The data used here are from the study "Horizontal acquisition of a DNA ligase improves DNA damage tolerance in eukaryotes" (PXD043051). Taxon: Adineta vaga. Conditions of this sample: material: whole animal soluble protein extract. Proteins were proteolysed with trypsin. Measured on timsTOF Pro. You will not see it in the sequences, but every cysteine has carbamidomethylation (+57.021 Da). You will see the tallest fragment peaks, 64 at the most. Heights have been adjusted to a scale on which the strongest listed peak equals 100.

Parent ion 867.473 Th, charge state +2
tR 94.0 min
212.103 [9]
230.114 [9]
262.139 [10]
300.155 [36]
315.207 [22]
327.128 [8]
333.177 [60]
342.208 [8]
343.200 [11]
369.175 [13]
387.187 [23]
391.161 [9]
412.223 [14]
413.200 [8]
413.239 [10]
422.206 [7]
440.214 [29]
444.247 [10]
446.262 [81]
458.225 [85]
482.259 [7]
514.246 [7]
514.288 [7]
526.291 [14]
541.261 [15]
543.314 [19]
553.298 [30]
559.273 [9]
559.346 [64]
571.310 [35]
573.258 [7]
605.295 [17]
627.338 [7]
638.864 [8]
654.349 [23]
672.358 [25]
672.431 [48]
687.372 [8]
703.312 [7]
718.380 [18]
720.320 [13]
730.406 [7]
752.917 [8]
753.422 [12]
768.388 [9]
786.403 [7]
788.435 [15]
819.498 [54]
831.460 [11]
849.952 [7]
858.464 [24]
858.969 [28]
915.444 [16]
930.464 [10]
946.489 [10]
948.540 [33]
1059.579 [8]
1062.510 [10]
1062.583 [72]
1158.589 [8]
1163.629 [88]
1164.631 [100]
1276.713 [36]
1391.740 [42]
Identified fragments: no assignments
Rank 1: no peptide assigned